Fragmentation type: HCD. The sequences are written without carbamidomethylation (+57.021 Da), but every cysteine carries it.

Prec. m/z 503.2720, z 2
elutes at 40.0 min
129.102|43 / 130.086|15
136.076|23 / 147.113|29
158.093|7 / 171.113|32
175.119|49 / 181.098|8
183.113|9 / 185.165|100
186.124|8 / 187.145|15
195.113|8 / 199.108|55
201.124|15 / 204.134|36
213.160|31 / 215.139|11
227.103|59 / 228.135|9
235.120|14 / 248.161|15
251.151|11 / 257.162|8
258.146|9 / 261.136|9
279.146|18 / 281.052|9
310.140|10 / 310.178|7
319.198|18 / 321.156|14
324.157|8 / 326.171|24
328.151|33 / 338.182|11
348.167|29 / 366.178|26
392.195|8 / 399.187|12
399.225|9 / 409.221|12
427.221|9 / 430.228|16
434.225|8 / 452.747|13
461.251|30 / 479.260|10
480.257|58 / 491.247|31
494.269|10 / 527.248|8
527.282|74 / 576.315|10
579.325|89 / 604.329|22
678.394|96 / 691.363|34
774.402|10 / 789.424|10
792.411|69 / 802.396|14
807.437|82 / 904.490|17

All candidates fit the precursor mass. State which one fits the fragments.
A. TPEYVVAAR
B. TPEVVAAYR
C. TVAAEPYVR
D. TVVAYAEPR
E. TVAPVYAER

Answer: B (TPEVVAAYR).

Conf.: very high
Matched peaks: 678.394 -> y6 | 579.325 -> y5 | 807.437 -> y7 | 227.103 -> internal-PE | 480.257 -> y4 | 199.108 -> b2 | 175.119 -> y1 | 328.151 -> b3 | 171.113 -> a2 | 326.171 -> internal-PEV | 136.076 -> imm Y | 904.490 -> y8 | 321.156 -> y2-NH3 | 452.747 -> y8 2+ | 409.221 -> y3 | 338.182 -> y2 | 494.269 -> precursor-H2O 2+ | 310.140 -> b3-H2O | 789.424 -> y7-H2O | 399.225 -> a4 | 427.221 -> b4 | 392.195 -> y3-NH3 | 181.098 -> b2-H2O | 158.093 -> y1-NH3